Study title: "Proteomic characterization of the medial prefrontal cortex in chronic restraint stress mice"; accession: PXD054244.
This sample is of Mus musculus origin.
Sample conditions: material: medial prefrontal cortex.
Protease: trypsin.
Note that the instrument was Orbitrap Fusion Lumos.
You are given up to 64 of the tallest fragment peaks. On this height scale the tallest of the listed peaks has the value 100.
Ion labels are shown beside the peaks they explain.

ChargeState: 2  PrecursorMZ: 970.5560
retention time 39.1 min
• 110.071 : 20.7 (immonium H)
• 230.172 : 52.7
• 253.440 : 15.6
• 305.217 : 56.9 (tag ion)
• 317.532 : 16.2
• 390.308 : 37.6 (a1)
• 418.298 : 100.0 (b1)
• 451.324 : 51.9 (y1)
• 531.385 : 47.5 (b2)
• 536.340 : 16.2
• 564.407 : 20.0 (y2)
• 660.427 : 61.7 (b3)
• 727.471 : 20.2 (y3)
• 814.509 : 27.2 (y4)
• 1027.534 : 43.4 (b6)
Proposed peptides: {"(+304.21)-ILEHDDVSYLK(+304.21)": 0.99}
Modifications: a TMTpro tag on the N-terminus and a TMTpro tag on K11 | Calculated monoisotopic mass: 1939.0912 Da | Error: +3.2 ppm | Matched intensity: 83% | Bonds covered: 8 of 10 | Protein: Ganglioside-induced differentiation-associated protein 1-like 1 (Gdap1l1, Q8VE33) | Protein's organism: Mus musculus | Neutral mass: 1939.097 Da